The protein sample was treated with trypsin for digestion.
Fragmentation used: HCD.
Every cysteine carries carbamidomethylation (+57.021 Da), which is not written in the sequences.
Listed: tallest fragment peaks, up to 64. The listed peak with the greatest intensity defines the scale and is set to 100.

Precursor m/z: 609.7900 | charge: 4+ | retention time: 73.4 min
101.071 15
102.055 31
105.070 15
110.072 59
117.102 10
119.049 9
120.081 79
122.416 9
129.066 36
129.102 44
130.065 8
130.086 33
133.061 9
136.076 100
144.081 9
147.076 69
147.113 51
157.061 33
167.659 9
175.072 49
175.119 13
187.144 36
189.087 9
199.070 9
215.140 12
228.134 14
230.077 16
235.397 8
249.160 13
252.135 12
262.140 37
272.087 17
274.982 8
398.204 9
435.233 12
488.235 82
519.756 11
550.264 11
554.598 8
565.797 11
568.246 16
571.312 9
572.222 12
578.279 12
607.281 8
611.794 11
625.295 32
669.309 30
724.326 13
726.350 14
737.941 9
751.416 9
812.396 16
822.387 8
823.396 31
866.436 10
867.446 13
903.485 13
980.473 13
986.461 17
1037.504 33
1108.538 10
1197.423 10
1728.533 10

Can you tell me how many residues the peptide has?
Length: 22 residues.

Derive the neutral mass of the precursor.
The value is 2435.131 Da, the product of (m/z − 1.00728) and 4.

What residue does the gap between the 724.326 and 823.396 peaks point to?
Difference 99.070, in line with valine (V) (residue mass 99.068).

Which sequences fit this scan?
SSDPSHLVYIDNAGNLQHPEDK
Est. probability: 0.99

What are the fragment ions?
101.071: imm Q, 102.055: imm E, 110.072: imm H, 129.066: internal-AG, 129.102: y1-H2O, 130.086: y1-NH3, 136.076: imm Y, 147.076: a2, 147.113: y1, 157.061: b2-H2O, 175.072: b2, 228.134: internal-NL, 230.077: internal-DN, 262.140: y2, 272.087: b3-H2O, 435.233: internal-PSHL, 488.235: y4, 607.281: y5-H2O, 611.794: y11^2+, 625.295: y5, 669.309: y12^2+, 724.326: b7, 823.396: b8, 866.436: y7, 980.473: y8, 986.461: b9, 1037.504: y9, 1108.538: y10

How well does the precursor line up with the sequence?
The deviation from the calculated m/z of 609.7911 is -1.8 ppm.